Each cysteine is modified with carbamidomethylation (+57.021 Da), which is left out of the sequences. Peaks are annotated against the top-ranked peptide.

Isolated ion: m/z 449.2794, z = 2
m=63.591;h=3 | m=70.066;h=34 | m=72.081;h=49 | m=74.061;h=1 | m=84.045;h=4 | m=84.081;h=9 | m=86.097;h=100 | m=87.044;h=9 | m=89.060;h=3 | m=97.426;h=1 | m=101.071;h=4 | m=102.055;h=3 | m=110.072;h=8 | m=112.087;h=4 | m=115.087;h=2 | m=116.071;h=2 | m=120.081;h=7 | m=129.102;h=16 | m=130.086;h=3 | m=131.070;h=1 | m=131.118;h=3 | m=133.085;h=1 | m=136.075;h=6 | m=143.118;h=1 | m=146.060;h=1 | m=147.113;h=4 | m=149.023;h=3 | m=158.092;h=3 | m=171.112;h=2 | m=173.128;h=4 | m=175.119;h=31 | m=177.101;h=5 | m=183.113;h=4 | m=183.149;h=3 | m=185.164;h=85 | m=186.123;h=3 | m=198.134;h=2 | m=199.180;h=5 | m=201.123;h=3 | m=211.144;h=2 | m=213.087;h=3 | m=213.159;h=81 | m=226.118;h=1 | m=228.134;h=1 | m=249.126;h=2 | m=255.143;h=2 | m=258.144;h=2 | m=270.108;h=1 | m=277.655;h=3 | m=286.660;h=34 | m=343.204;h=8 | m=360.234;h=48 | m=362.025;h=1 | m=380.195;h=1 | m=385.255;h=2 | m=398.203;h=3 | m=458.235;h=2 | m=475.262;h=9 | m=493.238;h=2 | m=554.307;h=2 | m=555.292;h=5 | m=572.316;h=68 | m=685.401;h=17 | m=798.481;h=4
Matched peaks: 175.119 (y(1)), 360.234 (y(3)), 475.262 (y(4)), 572.316 (y(5)), 286.660 (y(5)(2+)), 685.401 (y(6)), 343.204 (y(6)(2+)), 798.481 (y(7)), 213.159 (b(2)), 158.092 (y(1)-NH3), 458.235 (y(4)-NH3), 554.307 (y(5)-H2O), 555.292 (y(5)-NH3), 277.655 (y(5)-H2O(2+)), 185.164 (a(2)), 183.149 (int LP-CO), 186.123 (int GK), 211.144 (int LP), 213.087 (int PD), 270.108 (int PDG), 398.203 (int PDGK), 70.066 (P immonium), 72.081 (V immonium), 84.081 (K-NH3 immonium), 86.097 (L/I immonium), 112.087 (R-NH3 immonium)
Likeliest peptide: VLLPDGKR (confident)
Modifications: none; Molecular formula: C40H72N12O11; Theoretical neutral mass: 896.5444 Da; Backbone bonds with an ion: 6 of 7; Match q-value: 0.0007; Stretches of unproven order: G6-K7

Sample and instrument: Sample: Homo sapiens. The protein sample was treated with trypsin for digestion. Spectra were recorded on Q Exactive using HCD fragmentation.